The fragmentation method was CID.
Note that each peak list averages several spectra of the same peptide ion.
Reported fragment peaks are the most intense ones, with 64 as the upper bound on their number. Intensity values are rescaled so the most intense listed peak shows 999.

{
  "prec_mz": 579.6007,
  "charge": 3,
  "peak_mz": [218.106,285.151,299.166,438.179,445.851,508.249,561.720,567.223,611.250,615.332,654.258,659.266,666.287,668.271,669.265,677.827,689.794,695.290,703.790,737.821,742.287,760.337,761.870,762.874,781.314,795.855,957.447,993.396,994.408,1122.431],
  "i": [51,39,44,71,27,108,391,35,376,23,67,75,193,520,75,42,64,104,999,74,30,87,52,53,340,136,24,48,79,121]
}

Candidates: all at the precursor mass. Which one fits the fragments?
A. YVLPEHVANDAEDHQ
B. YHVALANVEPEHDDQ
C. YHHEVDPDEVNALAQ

C, sequence YHHEVDPDEVNALAQ. Ion types: b and y; matched: 2 for A, 1 for B and 14 for C.

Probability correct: 0.99
What each peak is:
| m/z | ion |
|---|---|
| 218.106 | y2 |
| 285.151 | int VNA |
| 299.166 | int NAL |
| 438.179 | b3 |
| 561.720 | b9^2 |
| 567.223 | b4 |
| 611.250 | b10^2 |
| 615.332 | y6 |
| 659.266 | b11-H2O^2 |
| 666.287 | b5 |
| 668.271 | b11^2 |
| 695.290 | b12-NH3^2 |
| 703.790 | b12^2 |
| 760.337 | b13^2 |
| 781.314 | b6 |
| 795.855 | b14^2 |
| 993.396 | b8 |
| 1122.431 | b9 |